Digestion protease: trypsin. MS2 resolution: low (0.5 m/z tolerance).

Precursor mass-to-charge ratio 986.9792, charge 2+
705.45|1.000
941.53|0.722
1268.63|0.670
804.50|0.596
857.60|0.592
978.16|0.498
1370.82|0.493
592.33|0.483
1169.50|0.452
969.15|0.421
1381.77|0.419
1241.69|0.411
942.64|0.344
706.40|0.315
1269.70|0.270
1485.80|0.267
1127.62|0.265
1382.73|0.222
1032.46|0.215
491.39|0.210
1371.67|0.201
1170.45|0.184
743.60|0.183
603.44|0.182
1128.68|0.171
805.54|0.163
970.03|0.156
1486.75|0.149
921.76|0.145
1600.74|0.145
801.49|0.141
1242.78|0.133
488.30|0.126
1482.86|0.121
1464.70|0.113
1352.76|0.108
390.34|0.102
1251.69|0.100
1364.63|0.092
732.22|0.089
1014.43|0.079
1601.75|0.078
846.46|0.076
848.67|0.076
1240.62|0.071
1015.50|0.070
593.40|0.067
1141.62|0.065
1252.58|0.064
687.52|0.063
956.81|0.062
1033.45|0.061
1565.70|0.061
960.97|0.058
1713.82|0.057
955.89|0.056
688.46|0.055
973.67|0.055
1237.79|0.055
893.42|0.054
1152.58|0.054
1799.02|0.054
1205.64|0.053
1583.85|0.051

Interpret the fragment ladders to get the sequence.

Taking the precursor at m/z 986.9792 with its charge of 2+, we get a neutral mass of 1971.944 Da.

y ladder from the C-terminus, baseline water + proton = 19.018:
y? 390.34: +371.32 = a gap, not read here
y? 491.39: +101.05 = T
y? 592.33: +100.94 = T
y? 705.45: +113.12 = L/I
y? 804.50: +99.05 = V
y? 941.53: +137.03 = H
y? 1127.62: +186.09 = W
y? 1241.69: +114.07 = N
y? 1370.82: +129.13 = E
y? 1485.80: +114.98 = D
y? 1600.74: +114.94 = D
y? 1713.82: +113.08 = L/I
From: last y ion; to: whole peptide (MH+); difference: 259.13 = a mass that would fit C + R, or K/Q + M

From a start of one proton (1.007), the b ions read from the N-terminal end:
b? 488.30: +487.29 = a gap, not read here
b? 603.44: +115.14 = D
b? 846.46: +243.02 = a mass that would fit D + K/Q, or E + N, or G + W, or R + S
b? 1032.46: +186.00 = W
b? 1169.50: +137.04 = H
b? 1268.63: +99.13 = V
b? 1381.77: +113.14 = L/I
b? 1482.86: +101.09 = T
b? 1583.85: +100.99 = T
b? 1799.02: +215.17 = a mass that would fit K/Q + S, or N + T
What is left from the last b ion to MH+ less water: 155.92 = R

Result: [gap 259.13]LDDENWHVLTT[gap 215.17]R, incomplete where a mass is shown. I and L are not distinguished.

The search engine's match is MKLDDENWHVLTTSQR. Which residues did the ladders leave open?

259.13 = MK (calculated 259.135)
215.17 = SQ (calculated 215.091)
The whole peptide comes to 1971.947 Da, against 1971.944 measured.

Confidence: almost certain
Annotated peaks: 390.34: y3, 488.30: b4, 491.39: y4, 592.33: y5, 593.40: y5 M+1, 603.44: b5, 687.52: y6-H2O, 705.45: y6, 706.40: y6 M+1, 743.60: y12++, 804.50: y7, 805.54: y7 M+1, 846.46: b7, 848.67: y14-H2O++, 857.60: y14++, 921.76: y15++, 941.53: y8, 942.64: y8 M+1, 978.16: parent-H2O++, 1014.43: b8-H2O, 1032.46: b8, 1033.45: b8 M+1, 1127.62: y9, 1128.68: y9 M+1, 1141.62: a9, 1152.58: b9-NH3, 1169.50: b9, 1170.45: b9 M+1, 1240.62: a10, 1241.69: y10, 1242.78: y10 M+1, 1251.69: b10-NH3, 1252.58: b10-NH3 M+1, 1268.63: b10, 1269.70: b10 M+1, 1352.76: y11-H2O, 1364.63: b11-NH3, 1370.82: y11, 1371.67: y11 M+1, 1381.77: b11, 1382.73: b11 M+1, 1464.70: b12-H2O, 1482.86: b12, 1485.80: y12, 1486.75: y12 M+1, 1565.70: b13-H2O, 1583.85: b13, 1600.74: y13, 1601.75: y13 M+1, 1713.82: y14, 1799.02: b15